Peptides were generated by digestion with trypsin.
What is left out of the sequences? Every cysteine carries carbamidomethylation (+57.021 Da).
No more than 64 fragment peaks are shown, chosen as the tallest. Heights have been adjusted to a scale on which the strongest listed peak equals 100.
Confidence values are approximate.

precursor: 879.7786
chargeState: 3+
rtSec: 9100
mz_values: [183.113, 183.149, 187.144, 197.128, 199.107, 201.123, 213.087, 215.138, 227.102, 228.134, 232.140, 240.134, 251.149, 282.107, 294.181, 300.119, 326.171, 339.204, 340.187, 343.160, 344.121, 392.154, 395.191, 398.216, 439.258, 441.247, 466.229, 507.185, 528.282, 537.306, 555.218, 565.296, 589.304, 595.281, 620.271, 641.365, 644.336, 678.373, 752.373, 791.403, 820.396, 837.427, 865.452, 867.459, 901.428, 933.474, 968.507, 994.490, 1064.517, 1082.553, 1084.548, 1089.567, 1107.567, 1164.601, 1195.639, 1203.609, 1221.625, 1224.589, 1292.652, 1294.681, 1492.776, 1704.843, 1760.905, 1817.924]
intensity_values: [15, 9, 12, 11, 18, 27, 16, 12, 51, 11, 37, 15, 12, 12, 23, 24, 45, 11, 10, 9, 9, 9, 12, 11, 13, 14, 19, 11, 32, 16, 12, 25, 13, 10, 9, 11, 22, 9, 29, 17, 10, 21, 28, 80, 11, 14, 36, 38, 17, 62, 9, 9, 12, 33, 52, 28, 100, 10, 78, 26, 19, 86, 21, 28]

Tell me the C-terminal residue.
Residue: arginine (R).

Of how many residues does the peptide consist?
24 residues long.

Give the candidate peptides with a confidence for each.
VTIDNNYLPDSLAGGIELYNKDGR [0.99]

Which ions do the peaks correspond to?
b2-H2O 183.113, b2 201.123, internal-GGI 228.134, y2 232.140, internal-PDS-H2O 282.107, internal-PDS 300.119, internal-LPD 326.171, internal-IDN 343.160, internal-DNN 344.121, internal-NNY 392.154, internal-DNNY 507.185, y5 589.304, y6 752.373, b7 820.396, y7 865.452, b8 933.474, y8 994.490, y9-H2O 1089.567, y9 1107.567, y10 1164.601, b22^2 1203.609, y11 1221.625, y12 1292.652, y14 1492.776, y16 1704.843, y17 1817.924

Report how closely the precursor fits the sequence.
Against the calculated m/z of 879.7767, the error is +2.2 ppm.

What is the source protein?
Vacuolar ATP synthase subunit e, putative (G4M0F7), residues 165 to 188 (other genes whose proteins hold it: 1).